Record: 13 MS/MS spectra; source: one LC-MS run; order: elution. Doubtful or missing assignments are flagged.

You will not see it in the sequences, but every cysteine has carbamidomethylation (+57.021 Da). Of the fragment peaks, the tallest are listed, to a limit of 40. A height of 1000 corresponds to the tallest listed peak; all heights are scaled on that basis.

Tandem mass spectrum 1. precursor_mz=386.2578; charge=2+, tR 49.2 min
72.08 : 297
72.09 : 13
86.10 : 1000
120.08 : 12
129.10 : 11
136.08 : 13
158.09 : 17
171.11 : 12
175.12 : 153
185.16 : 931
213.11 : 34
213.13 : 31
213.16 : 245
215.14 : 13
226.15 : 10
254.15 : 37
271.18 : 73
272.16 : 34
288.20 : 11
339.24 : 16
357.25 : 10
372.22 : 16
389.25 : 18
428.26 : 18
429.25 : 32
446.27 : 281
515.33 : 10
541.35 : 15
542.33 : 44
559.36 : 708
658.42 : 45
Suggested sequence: LVLGTIR
Estimated confidence: confident
Labelled peaks: 72.08 imm(V), 86.10 imm(L/I), 158.09 y1-NH3+, 171.11 int. LG, 175.12 y1+, 185.16 a2+, 213.16 b2+, 215.14 int. TI, 254.15 int. LGT-H2O, 271.18 y2-NH3+, 272.16 int. LGT, 288.20 y2+, 372.22 y3-NH3+, 389.25 y3+, 428.26 y4-H2O+, 429.25 y4-NH3+, 446.27 y4+, 541.35 y5-H2O+, 542.33 y5-NH3+, 559.36 y5+, 658.42 y6+

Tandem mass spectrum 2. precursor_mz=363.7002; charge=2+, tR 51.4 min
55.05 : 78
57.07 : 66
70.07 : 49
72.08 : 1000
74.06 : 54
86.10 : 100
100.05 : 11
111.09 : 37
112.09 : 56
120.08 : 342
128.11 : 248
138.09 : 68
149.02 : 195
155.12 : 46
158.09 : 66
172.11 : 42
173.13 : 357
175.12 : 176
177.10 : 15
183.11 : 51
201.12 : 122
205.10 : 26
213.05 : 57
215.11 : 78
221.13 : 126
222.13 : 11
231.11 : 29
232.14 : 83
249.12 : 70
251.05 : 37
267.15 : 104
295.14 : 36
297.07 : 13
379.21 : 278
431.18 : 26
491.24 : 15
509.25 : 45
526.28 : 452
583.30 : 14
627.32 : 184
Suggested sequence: no peptide assigned

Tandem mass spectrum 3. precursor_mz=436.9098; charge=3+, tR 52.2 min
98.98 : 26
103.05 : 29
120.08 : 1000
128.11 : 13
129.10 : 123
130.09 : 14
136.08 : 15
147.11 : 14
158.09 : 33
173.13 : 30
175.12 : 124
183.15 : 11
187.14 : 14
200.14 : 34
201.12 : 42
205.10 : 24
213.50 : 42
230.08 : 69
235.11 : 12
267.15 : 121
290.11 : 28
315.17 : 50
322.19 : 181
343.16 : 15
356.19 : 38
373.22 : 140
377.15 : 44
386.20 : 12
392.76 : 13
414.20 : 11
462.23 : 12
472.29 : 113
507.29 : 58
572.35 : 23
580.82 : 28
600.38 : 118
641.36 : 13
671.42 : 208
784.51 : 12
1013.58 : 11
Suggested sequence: none found

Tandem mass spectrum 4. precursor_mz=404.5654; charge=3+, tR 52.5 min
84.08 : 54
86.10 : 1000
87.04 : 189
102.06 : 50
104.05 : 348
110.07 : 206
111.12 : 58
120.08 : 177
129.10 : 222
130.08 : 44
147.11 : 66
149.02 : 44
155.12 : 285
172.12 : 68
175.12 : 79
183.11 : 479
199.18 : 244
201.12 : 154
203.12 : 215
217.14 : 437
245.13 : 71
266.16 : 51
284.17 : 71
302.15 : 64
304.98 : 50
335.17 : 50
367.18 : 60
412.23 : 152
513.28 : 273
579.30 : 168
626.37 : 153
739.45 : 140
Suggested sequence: EVMILITGAHK
Estimated confidence: confident
Labelled peaks: 84.08 imm(K-NH3), 86.10 imm(L/I), 102.06 a1+, 104.05 imm(M), 110.07 imm(H), 129.10 y1-H2O+, 130.08 y1-NH3+, 147.11 y1+, 201.12 a2+, 217.14 int. MI-CO, 245.13 int. MI, 266.16 y2-H2O+, 284.17 y2+, 412.23 y4+, 513.28 y5+, 626.37 y6+, 739.45 y7+

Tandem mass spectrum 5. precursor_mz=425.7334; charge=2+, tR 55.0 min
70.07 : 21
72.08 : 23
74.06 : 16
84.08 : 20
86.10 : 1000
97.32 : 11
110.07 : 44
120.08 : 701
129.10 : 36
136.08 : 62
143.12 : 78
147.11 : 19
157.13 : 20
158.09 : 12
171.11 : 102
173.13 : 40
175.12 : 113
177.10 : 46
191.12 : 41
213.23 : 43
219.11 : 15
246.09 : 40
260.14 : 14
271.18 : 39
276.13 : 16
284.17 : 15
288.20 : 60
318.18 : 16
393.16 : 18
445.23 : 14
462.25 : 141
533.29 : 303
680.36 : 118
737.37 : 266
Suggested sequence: FVAMNIR
Estimated confidence: unlikely
Next best: LGFMLNR (unlikely)
Another sequence also explains some of the peaks.
Labelled peaks, taking the likeliest candidate: 72.08 imm(V), 86.10 imm(L/I), 120.08 imm(F), 143.12 int. VA-CO, 158.09 y1-NH3+, 171.11 int. VA, 175.12 y1+, 246.09 int. MN, 271.18 y2-NH3+, 288.20 y2+, 318.18 b3+, 533.29 y4+

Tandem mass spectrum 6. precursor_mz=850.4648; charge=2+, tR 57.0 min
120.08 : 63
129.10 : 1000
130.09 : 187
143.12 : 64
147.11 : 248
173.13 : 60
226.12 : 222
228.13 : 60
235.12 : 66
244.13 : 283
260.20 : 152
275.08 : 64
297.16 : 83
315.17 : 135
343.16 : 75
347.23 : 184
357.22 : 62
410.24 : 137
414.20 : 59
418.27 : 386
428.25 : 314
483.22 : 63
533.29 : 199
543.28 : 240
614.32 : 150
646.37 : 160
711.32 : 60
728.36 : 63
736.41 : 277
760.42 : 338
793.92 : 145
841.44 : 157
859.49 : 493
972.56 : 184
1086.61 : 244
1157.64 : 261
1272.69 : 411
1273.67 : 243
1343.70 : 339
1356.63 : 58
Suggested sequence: unassigned

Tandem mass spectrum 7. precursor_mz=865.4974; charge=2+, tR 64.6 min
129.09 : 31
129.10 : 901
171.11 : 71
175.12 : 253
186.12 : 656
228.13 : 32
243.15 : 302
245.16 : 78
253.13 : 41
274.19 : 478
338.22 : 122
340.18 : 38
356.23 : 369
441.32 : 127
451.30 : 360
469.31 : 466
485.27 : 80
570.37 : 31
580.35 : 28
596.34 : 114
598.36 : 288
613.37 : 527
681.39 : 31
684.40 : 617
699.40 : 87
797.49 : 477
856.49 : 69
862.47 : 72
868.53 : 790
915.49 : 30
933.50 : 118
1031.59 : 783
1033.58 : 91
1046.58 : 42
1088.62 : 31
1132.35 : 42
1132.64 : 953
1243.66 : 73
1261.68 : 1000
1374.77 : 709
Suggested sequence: KNLLSQIEVGEFPKK
Estimated confidence: probable
Labelled peaks: 129.10 y1-H2O+, 228.13 int. NL, 243.15 b2+, 338.22 b3-H2O+, 356.23 b3+, 441.32 a4+, 451.30 b4-H2O+, 469.31 b4+, 684.40 b6+, 797.49 b7+, 856.49 precursor-H2O++, 915.49 y8-H2O+, 933.50 y8+, 1046.58 y9+, 1243.66 y11-H2O+, 1261.68 y11+, 1374.77 y12+

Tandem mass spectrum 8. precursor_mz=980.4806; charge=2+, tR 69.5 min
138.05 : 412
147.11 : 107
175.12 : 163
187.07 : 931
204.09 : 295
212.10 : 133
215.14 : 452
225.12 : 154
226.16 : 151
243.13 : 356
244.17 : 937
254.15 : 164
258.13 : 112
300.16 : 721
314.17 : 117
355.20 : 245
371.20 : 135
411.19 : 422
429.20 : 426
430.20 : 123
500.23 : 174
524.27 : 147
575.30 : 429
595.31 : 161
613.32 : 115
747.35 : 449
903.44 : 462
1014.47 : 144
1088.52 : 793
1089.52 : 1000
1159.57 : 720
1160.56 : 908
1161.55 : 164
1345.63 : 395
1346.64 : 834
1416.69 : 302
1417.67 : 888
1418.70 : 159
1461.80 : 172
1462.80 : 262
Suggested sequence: no reliable match

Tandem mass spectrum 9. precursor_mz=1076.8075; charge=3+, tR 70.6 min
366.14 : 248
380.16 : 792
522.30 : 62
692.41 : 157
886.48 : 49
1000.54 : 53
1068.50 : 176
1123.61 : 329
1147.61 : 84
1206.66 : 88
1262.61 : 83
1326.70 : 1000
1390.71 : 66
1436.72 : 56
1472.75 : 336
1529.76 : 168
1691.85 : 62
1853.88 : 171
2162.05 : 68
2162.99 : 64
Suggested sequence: not identified

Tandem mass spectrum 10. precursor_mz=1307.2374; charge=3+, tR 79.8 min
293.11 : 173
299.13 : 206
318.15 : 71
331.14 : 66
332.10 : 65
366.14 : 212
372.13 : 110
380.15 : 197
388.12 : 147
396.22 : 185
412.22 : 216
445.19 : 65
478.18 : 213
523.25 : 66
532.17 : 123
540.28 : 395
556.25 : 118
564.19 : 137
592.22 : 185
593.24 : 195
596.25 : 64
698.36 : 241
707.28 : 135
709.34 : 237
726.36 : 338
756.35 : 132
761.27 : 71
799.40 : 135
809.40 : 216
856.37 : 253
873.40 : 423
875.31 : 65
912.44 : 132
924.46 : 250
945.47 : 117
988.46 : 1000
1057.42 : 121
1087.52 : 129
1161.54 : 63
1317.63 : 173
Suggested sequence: not identified

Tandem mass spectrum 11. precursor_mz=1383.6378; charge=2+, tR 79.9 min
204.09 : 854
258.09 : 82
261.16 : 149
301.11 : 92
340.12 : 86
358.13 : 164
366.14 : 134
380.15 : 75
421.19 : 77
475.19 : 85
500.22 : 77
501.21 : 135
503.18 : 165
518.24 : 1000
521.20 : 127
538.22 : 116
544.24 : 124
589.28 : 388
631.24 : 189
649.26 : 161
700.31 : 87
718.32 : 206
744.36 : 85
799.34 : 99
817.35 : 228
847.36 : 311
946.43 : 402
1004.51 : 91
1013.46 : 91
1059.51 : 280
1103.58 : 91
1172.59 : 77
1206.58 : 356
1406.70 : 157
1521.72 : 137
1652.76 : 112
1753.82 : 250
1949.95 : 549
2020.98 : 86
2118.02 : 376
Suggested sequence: YGAGGDQPAPVTMDTVFIVEEAPCNK
Estimated confidence: confident
Labelled peaks: 258.09 int. PC, 261.16 y2+, 301.11 int. GDQ, 358.13 int. GGDQ, 421.19 y3+, 501.21 y4-NH3+, 503.18 b6-H2O+, 518.24 y4+, 521.20 b6+, 544.24 int. PVTMD, 589.28 y5+, 631.24 b7-H2O+, 649.26 b7+, 700.31 y6-H2O+, 718.32 y6+, 799.34 b9-H2O+, 817.35 b9+, 847.36 y7+, 946.43 y8+, 1013.46 b11+, 1059.51 y9+, 1206.58 y10+, 1406.70 y12+, 1521.72 y13+, 1652.76 y14+, 1753.82 y15+, 1949.95 y17+, 2020.98 y18+, 2118.02 y19+

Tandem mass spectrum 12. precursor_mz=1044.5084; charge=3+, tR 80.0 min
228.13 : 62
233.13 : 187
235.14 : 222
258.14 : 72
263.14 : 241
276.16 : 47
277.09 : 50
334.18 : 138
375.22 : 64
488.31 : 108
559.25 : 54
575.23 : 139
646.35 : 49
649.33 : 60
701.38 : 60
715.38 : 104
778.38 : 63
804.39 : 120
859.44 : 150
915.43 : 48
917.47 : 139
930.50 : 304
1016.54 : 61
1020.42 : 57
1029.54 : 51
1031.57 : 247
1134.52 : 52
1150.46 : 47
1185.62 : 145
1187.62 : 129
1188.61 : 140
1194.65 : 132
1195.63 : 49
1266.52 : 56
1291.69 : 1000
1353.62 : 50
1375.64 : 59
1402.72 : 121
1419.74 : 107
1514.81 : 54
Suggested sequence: VYAPAFENCATEM(+15.99)VLQPYTGGSQILVEK
Estimated confidence: probable
Labelled peaks: 235.14 a2+, 258.14 y2-H2O+, 263.14 b2+, 276.16 y2+, 277.09 int. EM(+15.99), 334.18 b3+, 375.22 y3+, 488.31 y4+, 559.25 int. PAFEN, 646.35 y12++, 649.33 b6+, 701.38 y13-H2O++, 778.38 b7+, 1031.57 y10+, 1194.65 y11+, 1291.69 y12+, 1402.72 y13-NH3+, 1419.74 y13+, 1514.81 y14-H2O+

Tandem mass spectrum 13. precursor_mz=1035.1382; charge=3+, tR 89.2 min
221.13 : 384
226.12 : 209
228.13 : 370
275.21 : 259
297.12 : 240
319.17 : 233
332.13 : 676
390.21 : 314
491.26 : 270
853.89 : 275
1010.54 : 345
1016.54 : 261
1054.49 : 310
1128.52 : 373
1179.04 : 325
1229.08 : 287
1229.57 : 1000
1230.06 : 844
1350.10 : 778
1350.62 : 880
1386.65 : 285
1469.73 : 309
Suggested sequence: unidentified

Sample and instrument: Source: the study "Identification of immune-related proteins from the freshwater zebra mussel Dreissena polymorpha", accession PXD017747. The sample derives from Dreissena polymorpha. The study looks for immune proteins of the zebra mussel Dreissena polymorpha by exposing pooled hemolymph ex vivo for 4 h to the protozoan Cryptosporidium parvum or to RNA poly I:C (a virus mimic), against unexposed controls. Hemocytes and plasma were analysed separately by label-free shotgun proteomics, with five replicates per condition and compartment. Digestion was done with trypsin. The measurements were made on Q Exactive HF.